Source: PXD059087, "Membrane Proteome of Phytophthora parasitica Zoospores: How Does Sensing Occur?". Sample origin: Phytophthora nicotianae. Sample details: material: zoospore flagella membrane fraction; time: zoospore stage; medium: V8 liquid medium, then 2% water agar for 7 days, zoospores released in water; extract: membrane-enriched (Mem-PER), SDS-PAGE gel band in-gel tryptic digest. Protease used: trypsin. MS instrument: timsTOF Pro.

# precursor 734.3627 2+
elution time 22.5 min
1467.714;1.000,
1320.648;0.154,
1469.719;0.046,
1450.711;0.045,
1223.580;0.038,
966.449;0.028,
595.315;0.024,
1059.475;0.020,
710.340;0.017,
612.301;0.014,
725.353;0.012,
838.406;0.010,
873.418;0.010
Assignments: 595.315 y5, 612.301 y11 2+, 710.340 y6, 725.353 parent-H2O 2+, 838.406 y7, 873.418 b8, 966.449 y8, 1059.475 b10, 1223.580 y11, 1320.648 y12, 1467.714 parent
Sequence: FPSGLQQDGEYVK
Est. probability: 0.99
Precursor mass error: +4.6 ppm
Matched intensity: 94%
Backbone bonds with an ion: 7 of 12